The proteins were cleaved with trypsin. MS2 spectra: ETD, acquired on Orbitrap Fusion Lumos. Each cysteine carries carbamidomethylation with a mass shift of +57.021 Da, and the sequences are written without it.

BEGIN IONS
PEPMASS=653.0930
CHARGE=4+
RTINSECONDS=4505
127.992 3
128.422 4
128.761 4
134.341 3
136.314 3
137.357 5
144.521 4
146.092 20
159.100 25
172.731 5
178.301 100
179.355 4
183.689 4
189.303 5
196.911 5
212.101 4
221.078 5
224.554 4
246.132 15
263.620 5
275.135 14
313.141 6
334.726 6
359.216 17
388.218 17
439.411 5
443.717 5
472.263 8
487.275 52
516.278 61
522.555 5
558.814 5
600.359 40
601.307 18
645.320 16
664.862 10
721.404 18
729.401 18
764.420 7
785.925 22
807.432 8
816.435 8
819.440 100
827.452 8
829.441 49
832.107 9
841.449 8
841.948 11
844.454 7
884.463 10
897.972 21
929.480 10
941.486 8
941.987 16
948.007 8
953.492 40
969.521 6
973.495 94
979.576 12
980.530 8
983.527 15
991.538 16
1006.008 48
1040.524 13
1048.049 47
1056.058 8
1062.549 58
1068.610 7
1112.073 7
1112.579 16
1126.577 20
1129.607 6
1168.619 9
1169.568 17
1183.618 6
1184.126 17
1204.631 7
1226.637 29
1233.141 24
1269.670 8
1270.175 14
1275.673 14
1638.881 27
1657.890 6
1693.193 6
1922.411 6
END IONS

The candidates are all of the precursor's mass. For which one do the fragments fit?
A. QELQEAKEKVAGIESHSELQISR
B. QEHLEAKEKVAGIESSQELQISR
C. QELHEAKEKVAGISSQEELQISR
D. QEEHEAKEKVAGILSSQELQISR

Option A: QELQEAKEKVAGIESHSELQISR. c and z ions with a match: 35 for A, 15 for B, 17 for C and 15 for D.

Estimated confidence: near certain
Peak annotations:
146.092,c(1)
159.100,z(1)
246.132,z(2)
275.135,c(2)
359.216,z(3)
388.218,c(3)
487.275,z(4)
516.278,c(4)
600.359,z(5)
645.320,c(5)
664.862,c(12)^2+
721.404,c(13)^2+
729.401,z(6)
785.925,c(14)^2+
816.435,z(7)
819.440,z(15)^2+
829.441,c(15)^2+
844.454,c(7)
897.972,c(16)^2+
941.486,c(17)^2+
941.987,c(17)^2+ isotope
948.007,z(17)^2+
953.492,z(8)
973.495,c(8)
983.527,z(18)^2+
1006.008,c(18)^2+
1040.524,z(9)
1048.049,z(19)^2+
1062.549,c(19)^2+
1112.073,z(20)^2+
1112.579,z(20)^2+ isotope
1126.577,c(20)^2+
1168.619,z(21)^2+
1169.568,z(10)
1226.637,c(22)^2+
1233.141,z(22)^2+
1638.881,z(15)+1
1657.890,c(15)